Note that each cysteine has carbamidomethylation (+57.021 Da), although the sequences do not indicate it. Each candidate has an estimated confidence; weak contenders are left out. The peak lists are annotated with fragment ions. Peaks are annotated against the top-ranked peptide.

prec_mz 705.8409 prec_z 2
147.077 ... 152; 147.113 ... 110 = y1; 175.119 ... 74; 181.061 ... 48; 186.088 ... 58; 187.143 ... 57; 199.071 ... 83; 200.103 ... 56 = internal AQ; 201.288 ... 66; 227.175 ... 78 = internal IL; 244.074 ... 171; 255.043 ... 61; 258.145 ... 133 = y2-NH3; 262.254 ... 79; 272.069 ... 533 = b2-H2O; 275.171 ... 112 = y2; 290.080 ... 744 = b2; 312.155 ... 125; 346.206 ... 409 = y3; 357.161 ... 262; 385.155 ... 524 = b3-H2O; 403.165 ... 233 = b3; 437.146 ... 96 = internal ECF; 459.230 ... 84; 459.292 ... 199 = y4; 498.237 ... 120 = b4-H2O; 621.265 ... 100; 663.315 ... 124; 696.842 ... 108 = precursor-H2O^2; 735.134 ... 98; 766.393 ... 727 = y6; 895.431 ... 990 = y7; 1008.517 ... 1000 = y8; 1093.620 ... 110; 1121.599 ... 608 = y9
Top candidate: ECILECFLAQK
Reliability: confident, 99%
PTMs: only the fixed ones
Elemental formula: C61H99N15O19S2
Mass error: -0.8 ppm
Matched intensity: 79%
Bond coverage: 8 of 10
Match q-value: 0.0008
Observed mass: 1409.667 Da
Order taken from the database: E1-C2, C6-F7

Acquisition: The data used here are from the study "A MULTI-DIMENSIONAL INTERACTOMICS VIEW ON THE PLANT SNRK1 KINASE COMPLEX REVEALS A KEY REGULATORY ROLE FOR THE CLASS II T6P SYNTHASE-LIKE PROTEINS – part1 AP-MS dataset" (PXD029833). Sample origin: Arabidopsis thaliana. The digestion used trypsin.